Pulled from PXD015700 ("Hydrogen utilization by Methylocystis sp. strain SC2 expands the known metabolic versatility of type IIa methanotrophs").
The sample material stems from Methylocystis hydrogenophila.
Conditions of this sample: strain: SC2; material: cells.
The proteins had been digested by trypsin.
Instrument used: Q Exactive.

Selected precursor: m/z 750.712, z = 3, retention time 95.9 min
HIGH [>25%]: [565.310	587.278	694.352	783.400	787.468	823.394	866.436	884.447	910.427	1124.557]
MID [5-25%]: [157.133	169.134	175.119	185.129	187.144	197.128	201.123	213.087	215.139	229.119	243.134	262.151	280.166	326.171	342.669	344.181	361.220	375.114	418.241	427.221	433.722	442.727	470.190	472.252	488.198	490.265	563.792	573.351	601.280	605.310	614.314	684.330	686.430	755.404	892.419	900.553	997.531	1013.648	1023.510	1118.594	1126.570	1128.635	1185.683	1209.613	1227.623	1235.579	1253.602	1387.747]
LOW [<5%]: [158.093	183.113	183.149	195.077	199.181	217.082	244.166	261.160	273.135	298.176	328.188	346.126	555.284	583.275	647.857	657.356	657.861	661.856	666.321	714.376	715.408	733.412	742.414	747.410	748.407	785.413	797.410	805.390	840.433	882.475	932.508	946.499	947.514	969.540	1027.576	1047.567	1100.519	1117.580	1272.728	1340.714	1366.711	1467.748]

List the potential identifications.
#1 RLSDDPVTLETLSEEFGVSR (0.99)

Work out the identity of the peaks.
- 158.093: y1-NH3
- 169.134: internal PV-CO
- 175.119: y1
- 183.113: internal LS-H2O
- 187.144: internal TL-CO
- 197.128: internal PV
- 201.123: internal LS
- 213.087: internal DP
- 215.139: internal TL
- 217.082: internal SE
- 243.134: internal LE
- 262.151: y2
- 280.166: internal PVT-H2O
- 298.176: internal PVT
- 326.171: internal TLE-H2O
- 342.669: b6²⁺
- 344.181: internal TLE
- 346.126: internal SEE
- 361.220: y3
- 418.241: y4
- 433.722: b8-H2O²⁺
- 442.727: b8²⁺
- 472.252: b4
- 490.265: b9-H2O²⁺
- 563.792: b10²⁺
- 565.310: y5
- 587.278: b5
- 605.310: b11-H2O²⁺
- 614.314: b11²⁺
- 661.856: b12-H2O²⁺
- 666.321: b6-H2O
- 684.330: b6
- 694.352: y6
- 714.376: b13²⁺
- 755.404: a7
- 783.400: b7
- 805.390: y7-H2O
- 823.394: y7
- 866.436: b8-H2O
- 884.447: b8
- 892.419: y8-H2O
- 910.427: y8
- 969.540: a9
- 997.531: b9
- 1023.510: y9
- 1124.557: y10
- 1126.570: b10
- 1209.613: b11-H2O
- 1227.623: b11
- 1235.579: y11-H2O
- 1253.602: y11
- 1340.714: b12

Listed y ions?
y1, y2, y3, y4, y5, y6, y7, y8, y9, y10 and y11.

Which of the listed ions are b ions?
b4, b5, b6, b7, b8, b9, b10, b11, b12 and b13.